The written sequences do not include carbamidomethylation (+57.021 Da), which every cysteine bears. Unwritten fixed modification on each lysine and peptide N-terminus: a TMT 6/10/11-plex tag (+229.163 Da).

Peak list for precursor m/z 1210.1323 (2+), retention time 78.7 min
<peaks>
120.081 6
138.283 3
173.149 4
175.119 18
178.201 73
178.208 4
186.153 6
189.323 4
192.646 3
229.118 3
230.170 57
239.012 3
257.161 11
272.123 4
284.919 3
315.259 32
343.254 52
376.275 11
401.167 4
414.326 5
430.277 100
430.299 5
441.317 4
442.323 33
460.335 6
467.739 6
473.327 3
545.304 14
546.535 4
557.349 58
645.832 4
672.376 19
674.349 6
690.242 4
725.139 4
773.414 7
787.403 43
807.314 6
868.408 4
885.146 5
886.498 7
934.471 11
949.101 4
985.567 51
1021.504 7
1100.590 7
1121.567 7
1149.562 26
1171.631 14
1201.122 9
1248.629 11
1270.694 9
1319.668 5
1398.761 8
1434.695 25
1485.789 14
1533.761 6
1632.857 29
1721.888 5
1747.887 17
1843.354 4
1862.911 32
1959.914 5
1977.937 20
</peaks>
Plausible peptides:
1. IVN[+0.9840]DDFSQVADVLVEDGVVR [almost certain, 99%]
PTMs: deamidation on N3
Elemental formula: C103[13C]4H172N25[15N]O37
Precursor mass error: +0.8 ppm
Explained intensity: 81%
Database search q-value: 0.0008
From protein: Dihydropyrimidinase (Dpys, Q9EQF5)
Stretches of unproven order: G17-V19
Explained peaks:
175.12,y(1)
430.28,y(4)
545.30,y(5)
674.35,y(6)
773.41,y(7)
886.50,y(8)
985.57,y(9)
1100.59,y(10)
1171.63,y(11)
1270.69,y(12)
1398.76,y(13)
1485.79,y(14)
1632.86,y(15)
1747.89,y(16)
1862.91,y(17)
1977.94,y(18)
343.25,b(1)
442.32,b(2)
557.35,b(3)
672.38,b(4)
787.40,b(5)
934.47,b(6)
1021.50,b(7)
1149.56,b(8)
1248.63,b(9)
1319.67,b(10)
1434.70,b(11)
1533.76,b(12)
257.16,y(2)-NH3
1959.91,y(18)-H2O
315.26,a(1)
414.33,a(2)
1121.57,a(8)
1201.12,precursor-H2O^2
229.12,internal-VE
272.12,internal-DGV
401.17,internal-VEDG
120.08,imm F
230.17,intact tag

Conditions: The analysed material came from Mus musculus. Recorded for this sample: run type: fraction series; material: liver; genotype: Hlcs floxed; time: 24 h fasted; tmt mix: eGFP-injected control and iCre-injected Hlcs liver knockout; fraction: 18. The proteins had been digested by trypsin. Note that the data were acquired on Orbitrap Fusion Lumos with HCD fragmentation.